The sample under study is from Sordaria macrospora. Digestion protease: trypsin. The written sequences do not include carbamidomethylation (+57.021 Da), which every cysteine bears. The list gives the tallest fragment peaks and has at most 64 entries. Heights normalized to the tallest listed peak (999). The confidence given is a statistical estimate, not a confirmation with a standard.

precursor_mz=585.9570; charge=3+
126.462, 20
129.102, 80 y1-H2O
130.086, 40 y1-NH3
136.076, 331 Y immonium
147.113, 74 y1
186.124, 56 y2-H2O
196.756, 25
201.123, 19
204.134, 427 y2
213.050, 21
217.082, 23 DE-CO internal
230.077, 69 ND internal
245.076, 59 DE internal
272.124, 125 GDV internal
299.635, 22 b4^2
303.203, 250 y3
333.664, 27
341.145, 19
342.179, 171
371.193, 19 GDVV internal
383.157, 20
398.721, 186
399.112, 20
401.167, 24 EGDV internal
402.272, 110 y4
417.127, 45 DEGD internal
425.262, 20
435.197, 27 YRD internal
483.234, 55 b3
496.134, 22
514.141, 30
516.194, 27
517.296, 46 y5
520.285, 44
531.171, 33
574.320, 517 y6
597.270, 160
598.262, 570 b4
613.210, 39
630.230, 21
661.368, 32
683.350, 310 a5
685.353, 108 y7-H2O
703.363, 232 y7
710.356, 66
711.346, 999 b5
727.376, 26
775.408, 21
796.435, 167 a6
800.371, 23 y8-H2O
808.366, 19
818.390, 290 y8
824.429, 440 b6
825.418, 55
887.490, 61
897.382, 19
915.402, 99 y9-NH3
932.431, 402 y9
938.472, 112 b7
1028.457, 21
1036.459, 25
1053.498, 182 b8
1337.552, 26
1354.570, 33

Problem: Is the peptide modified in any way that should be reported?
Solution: No, none.

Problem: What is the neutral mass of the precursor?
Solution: With 1.00728 as the proton mass, (m/z − 1.00728) × 3 = 1754.849 Da.

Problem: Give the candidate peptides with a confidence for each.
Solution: {"YYRDIINDEGDVVGK": "near certain"}

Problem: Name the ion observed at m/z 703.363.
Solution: m/z 703.363 is assigned as y7, that is, the last 7 residues (EGDVVGK), charge 1+.

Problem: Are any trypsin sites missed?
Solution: 1, on the C-terminal side of R3.

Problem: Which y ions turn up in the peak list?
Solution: y1, y2, y3, y4, y5, y6, y7, y8 and y9.

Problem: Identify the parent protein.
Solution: Heterokaryon incompatibility domain-containing protein (SMACR_08522, A0A8S8ZHQ2), residues 763 to 777.